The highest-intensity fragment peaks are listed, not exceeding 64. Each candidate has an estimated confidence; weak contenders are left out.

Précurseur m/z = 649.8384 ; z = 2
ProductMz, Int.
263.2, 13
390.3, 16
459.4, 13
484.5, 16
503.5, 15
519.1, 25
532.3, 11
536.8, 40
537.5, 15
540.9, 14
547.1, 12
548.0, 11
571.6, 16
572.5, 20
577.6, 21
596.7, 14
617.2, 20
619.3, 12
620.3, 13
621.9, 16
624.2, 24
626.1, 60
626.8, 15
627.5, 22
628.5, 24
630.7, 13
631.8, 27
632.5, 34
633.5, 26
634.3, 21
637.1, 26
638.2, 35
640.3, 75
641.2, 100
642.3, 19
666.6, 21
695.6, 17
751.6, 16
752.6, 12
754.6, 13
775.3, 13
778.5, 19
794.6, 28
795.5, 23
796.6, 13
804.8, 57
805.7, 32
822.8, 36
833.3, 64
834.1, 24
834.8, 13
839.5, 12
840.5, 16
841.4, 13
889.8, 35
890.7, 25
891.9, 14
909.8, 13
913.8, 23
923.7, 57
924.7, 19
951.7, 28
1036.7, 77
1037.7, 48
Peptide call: VYIEQYIQDK (95%)
Modifications: none; Elemental formula: C60H91N13O19; Error: +5.3 ppm; Backbone bonds with an ion: 6 of 9; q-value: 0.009
Annotation: 263.2 = b2; 390.3 = y3; 503.5 = y4; 519.1 = y8^2+; 641.2 = p-H2O^2+; 666.6 = y5; 778.5 = b6-H2O; 794.6 = y6; 909.8 = b7; 923.7 = y7; 924.7 = y7 iso1; 1036.7 = y8

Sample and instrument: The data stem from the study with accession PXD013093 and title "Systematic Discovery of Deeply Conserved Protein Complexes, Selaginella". The sample was taken from Selaginella moellendorffii. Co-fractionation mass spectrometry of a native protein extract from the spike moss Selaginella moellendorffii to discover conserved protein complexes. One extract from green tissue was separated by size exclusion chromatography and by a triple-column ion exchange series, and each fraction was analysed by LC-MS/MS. Sample conditions: run type: fraction series; material: green tissue; extract: native protein extract, size exclusion chromatography; fraction: SEC fraction 04. Peptides were produced with trypsin as the protease. Measurements were performed with Orbitrap Fusion Lumos as the instrument. Expect fragment mass errors of up to 0.5 m/z.